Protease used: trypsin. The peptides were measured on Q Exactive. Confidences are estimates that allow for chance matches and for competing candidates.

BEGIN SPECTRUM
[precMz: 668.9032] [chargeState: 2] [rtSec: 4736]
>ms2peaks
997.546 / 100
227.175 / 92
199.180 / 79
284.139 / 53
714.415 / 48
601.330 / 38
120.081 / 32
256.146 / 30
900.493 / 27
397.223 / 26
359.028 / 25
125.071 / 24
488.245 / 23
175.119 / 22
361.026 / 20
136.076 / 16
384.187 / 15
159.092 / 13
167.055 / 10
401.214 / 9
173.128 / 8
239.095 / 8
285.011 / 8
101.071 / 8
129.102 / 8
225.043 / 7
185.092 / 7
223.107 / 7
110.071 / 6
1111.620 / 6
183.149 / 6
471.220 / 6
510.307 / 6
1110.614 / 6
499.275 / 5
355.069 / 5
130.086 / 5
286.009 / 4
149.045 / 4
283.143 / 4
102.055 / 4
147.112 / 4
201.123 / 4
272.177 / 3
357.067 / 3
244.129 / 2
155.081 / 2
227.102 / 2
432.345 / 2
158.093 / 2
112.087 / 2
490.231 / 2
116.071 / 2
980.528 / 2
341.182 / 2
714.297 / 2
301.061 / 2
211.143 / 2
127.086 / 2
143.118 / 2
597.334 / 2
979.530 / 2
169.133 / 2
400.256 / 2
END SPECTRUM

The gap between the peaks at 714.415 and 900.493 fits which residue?
Difference 186.078, in line with tryptophan (W) (residue mass 186.079).

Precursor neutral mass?
It comes to 1335.792 Da, via (m/z − 1.00728) × 2.

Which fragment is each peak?
102.055: Imm-E; 112.087: Imm-R-NH3; 158.093: y1-NH3; 159.092: Imm-W; 173.128: internal LS-CO; 175.119: y1; 183.149: internal IP-CO; 185.092: internal SP; 199.180: a2; 201.123: internal LS; 211.143: internal IP; 227.102: internal PE; 227.175: b2; 256.146: internal PW-CO; 284.139: internal PW; 384.187: y3-NH3; 397.223: internal IPW; 401.214: y3; 471.220: y4-NH3; 488.245: y4; 499.275: y8^2; 510.307: internal LIPW; 597.334: internal PWLLS; 601.330: y5; 714.415: y6; 900.493: y7; 979.530: y8-H2O; 980.528: y8-NH3; 997.546: y8

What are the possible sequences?
* ILIPWLLSPER 0.99

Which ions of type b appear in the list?
b2.

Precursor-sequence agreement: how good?
Error in ppm: +0.3 (calculated m/z 668.9030).